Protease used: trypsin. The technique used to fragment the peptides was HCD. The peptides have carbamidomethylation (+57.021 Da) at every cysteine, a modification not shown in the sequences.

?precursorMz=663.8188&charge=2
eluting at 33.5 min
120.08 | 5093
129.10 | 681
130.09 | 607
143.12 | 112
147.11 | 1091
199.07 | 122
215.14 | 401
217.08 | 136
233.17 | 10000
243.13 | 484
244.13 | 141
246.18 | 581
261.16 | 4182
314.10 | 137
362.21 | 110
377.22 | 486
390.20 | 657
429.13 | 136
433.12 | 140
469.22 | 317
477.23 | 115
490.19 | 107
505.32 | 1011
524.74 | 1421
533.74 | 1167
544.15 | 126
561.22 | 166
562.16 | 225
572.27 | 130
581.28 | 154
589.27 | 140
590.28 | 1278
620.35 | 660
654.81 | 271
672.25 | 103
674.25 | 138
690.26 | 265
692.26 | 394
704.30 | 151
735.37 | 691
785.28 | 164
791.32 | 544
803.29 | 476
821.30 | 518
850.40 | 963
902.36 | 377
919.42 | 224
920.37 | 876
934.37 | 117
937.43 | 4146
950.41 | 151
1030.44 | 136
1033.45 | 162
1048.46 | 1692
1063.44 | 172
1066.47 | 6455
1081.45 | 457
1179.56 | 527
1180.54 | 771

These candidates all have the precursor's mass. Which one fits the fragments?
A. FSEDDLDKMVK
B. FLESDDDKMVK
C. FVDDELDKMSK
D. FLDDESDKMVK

Final answer: B, FLESDDDKMVK. b and y ions that find a matching peak: 10 for A, 18 for B, 4 for C and 13 for D.

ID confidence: confident
Peak labels:
immonium F: 120.08
y1-H2O: 129.10
y1-NH3: 130.09
y1: 147.11
internal ES-H2O: 199.07
internal LE-CO: 215.14
internal ES: 217.08
a2: 233.17
internal LE: 243.13
internal DK: 244.13
y2: 246.18
b2: 261.16
a3: 362.21
y3: 377.22
b3: 390.20
internal SDDD: 433.12
y8^2+: 469.22
b4: 477.23
internal DDKM: 490.19
y4: 505.32
y9-H2O^2+: 524.74
y9^2+: 533.74
y10-H2O^2+: 581.28
y10^2+: 590.28
y5: 620.35
p-H2O^2+: 654.81
y6: 735.37
y7: 850.40
y8-H2O: 919.42
y8: 937.43
b8: 950.41
y9-H2O: 1048.46
b9-H2O: 1063.44
y9: 1066.47
b9: 1081.45
y10: 1179.56